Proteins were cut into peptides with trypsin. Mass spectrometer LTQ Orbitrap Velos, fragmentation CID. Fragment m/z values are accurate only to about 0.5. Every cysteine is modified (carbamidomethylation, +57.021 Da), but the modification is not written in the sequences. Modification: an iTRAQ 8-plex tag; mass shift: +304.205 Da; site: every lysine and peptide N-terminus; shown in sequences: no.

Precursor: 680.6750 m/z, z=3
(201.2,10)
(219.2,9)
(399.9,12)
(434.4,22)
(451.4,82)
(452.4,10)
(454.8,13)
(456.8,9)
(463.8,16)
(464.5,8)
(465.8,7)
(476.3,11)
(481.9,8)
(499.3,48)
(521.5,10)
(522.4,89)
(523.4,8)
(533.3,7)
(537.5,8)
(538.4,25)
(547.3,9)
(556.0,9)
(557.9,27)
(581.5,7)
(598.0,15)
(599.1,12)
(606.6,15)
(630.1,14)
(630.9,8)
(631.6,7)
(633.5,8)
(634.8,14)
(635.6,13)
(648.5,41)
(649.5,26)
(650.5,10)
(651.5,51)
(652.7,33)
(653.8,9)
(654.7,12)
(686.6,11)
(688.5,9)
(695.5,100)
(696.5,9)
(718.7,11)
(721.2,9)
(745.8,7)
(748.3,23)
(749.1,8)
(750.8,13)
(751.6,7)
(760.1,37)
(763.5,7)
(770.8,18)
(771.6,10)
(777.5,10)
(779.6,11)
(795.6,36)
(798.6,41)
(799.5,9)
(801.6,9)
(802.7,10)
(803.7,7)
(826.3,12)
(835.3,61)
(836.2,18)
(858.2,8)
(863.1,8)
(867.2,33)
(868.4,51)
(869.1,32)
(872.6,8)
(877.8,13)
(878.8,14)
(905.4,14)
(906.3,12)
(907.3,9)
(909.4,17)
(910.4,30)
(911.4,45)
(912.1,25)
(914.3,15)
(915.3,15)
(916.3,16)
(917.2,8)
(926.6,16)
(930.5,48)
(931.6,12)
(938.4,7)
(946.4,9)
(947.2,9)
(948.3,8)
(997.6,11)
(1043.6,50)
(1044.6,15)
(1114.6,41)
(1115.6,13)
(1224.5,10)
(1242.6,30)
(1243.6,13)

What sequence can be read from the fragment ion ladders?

The precursor, m/z 680.6750 with charge state 3+, has neutral mass 2039.003 Da.

y ions read from the C-terminal end; the starting point is water plus a proton (19.018):
y1 451.4: +432.4 = K(+304.21)
y2 522.4: +71.0 = A
y3 651.5: +129.1 = E
y4 798.6: +147.1 = perhaps F, or M(+15.99)
y5 926.6: +128.0 = Q
y6 997.6: +71.0 = A
Step from the last y ion to MH+: 1042.4 = a gap of unknown composition

From a start of one proton (1.007), the b ions read from the N-terminal end:
b1 434.4: +433.4 = E with the terminal +304.21
b2 581.5: +147.1 = perhaps F, or M(+15.99)
b 930.5: +349.0 = a gap that could be W + Y
b 1043.6: +113.1 = L/I
b 1114.6: +71.0 = A
b 1242.6: +128.0 = Q

Result: E[147.1][349.0]LAQ[147.1]EAK, incomplete where a mass is shown. Mass does not tell L from I, so L stands for either.

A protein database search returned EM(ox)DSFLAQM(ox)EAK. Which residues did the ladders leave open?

- M(ox): calculated 147.035, observed 147.1
- DSF: calculated 349.127, observed 349.0
- M(ox): calculated 147.035, observed 147.1
The peptide's calculated mass is 2039.016 Da.

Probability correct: 99%
Ions assigned: 695.5 -> b9++, 522.4 -> y2+, 451.4 -> y1+, 651.5 -> y3+, 1043.6 -> b6+, 499.3 -> y6++, 930.5 -> b5+, 1114.6 -> b7+, 798.6 -> y4+, 760.1 -> b10++, 795.6 -> b11++, 1242.6 -> b8+, 557.9 -> b7++, 434.4 -> b1+, 463.8 -> y5++, 926.6 -> y5+, 1044.6 -> b6+ isotope, 1115.6 -> b7+ isotope, 1243.6 -> b8+ isotope, 931.6 -> b5+ isotope, 399.9 -> y4++, 686.6 -> b9-H2O++, 997.6 -> y6+, 452.4 -> y1+ isotope, 799.5 -> y4+ isotope, 556.0 -> y7++, 523.4 -> y2+ isotope, 633.5 -> y3-H2O+, 465.8 -> b5++, 581.5 -> b2+